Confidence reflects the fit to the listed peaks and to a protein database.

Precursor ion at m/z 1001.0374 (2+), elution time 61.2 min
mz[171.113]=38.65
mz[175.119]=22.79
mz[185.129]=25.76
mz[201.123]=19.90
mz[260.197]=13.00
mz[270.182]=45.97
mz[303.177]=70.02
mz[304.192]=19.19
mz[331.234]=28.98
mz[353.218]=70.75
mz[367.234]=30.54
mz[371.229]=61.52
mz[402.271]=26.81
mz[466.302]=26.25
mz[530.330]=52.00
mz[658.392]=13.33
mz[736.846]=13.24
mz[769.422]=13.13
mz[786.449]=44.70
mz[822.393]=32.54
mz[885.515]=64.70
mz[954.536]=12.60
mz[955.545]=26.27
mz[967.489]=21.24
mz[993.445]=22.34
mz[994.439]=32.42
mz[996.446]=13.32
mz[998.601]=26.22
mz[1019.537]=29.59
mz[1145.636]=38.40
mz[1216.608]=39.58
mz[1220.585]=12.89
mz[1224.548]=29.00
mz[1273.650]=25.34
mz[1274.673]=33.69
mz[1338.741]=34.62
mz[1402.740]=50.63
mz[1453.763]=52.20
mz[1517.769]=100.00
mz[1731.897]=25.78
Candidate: GLVTIDGAEM[+15.9949]LVQQGAAALK
How sure: confident
Alternatives: none close
Modified residues: oxidation on M10 | Elemental formula: C86H149N23O29S | Precursor mass error: -0.5 ppm | Bond coverage: 15 of 19 | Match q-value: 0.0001 | Protein's organism: Synechocystis sp. | Precursor neutral mass: 2000.060 Da | Residues the ladder does not order: G1-L2, G7-A8, G15-A16, L19-K20
Peak identities: 171.113: b2; 185.129: AL internal; 201.123: VT internal; 260.197: y2; 270.182: b3; 331.234: y3; 353.218: b4-H2O; 371.229: b4; 402.271: y4; 466.302: b5-H2O; 530.330: y6; 658.392: y7; 769.422: y8-NH3; 786.449: y8; 885.515: y9; 998.601: y10; 1145.636: y11; 1274.673: y12; 1338.741: y14-CH4SO; 1402.740: y14; 1453.763: y15-CH4SO; 1517.769: y15; 1731.897: y17

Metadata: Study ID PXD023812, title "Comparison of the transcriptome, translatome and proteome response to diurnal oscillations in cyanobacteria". Species: Synechocystis sp. PCC 6803 substr. GT-I. Experimental condition: strain: PCC 6803 substrain GT-I; material: cells; medium: BG-11; setting: turbidostat photobioreactor, artificial day-night light regime, 7% CO2. Peptides were generated by digestion with trypsin. The instrument was Q Exactive HF, and the fragmentation method was HCD.